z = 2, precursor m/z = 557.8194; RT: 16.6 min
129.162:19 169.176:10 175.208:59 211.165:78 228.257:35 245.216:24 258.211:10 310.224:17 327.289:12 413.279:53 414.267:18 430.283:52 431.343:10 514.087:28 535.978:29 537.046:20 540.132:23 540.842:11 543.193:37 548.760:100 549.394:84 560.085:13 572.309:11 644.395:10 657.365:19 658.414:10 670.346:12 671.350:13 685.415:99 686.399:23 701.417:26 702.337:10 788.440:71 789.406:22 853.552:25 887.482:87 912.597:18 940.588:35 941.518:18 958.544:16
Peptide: ARVSGTIPASR
Posterior probability: 0.90
PTMs: none
Formula: C46H83N17O15
Matched intensity: 13%
Observed mass: 1113.624 Da
Peak labels: b(6) at 572.309, y(8) at 788.440, y(9) at 887.482

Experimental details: Sample conditions: run type: standard. Method used for fragmentation: HCD. Origin: chemical peptide synthesis.